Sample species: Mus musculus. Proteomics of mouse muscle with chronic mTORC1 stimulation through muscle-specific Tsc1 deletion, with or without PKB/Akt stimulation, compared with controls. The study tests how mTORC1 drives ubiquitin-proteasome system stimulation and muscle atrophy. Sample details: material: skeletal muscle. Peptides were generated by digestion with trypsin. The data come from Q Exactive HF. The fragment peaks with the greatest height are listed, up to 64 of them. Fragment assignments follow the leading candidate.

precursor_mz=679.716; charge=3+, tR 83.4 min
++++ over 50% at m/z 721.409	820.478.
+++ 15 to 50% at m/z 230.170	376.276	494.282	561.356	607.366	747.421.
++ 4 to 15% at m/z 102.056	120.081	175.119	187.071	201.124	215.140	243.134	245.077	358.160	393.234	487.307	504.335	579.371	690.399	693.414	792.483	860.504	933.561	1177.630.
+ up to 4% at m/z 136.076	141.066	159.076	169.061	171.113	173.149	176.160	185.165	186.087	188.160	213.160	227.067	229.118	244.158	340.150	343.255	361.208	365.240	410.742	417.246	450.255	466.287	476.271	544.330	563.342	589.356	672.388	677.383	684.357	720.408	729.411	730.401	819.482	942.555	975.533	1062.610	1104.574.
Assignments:
- 376.28: y(1) +K[TMT6plex]
- 504.34: y(2) +Q
- 561.36: y(3) +G
- 690.40: y(4) +E
- 747.42: y(5) +G
- 860.50: y(6) +L
- 975.53: y(7) +D
- 1104.57: y(8) +E
- 393.23: b(1) +[TMT6plex]-Y
- 494.28: b(2) +T
- 607.37: b(3) +L
- 721.41: b(4) +N
- 820.48: b(5) +V
- 933.56: b(6) +L
- 1062.61: b(7) +E
- 1177.63: b(8) +D
- 487.31: y(2)-NH3
- 244.16: y(2)-NH3^2
- 544.33: y(3)-NH3
- 672.39: y(4)-H2O
- 729.41: y(5)-H2O
- 730.40: y(5)-NH3
- 476.27: b(2)-H2O
- 589.36: b(3)-H2O
- 365.24: a(1)
- 466.29: a(2)
- 579.37: a(3)
- 693.41: a(4)
- 792.48: a(5)
- 159.08: internal-GE-CO
- 169.06: internal-GE-H2O
- 171.11: internal-LG
- 185.17: internal-VL-CO
- 186.09: internal-GQ
- 187.07: internal-GE
- 201.12: internal-DL-CO
- 213.16: internal-VL
- 215.14: internal-TL
- 227.07: internal-ED-H2O
- 229.12: internal-DL
- 243.13: internal-LE
- 245.08: internal-ED
- 340.15: internal-LED-H2O
- 358.16: internal-LED
- 102.06: Imm-E
- 136.08: Imm-Y
- 230.17: cleaved tag
ID: [TMT6plex]-YTLNVLEDLGEGQK[TMT6plex]
Match confidence: confident, 99%
Other contenders: n/a
Theoretical neutral mass: 2036.1196 Da
Intensity explained: 92%
Bond coverage: 13 of 13
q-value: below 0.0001
Measured neutral mass: 2036.126 Da
Residues the ladder does not order: none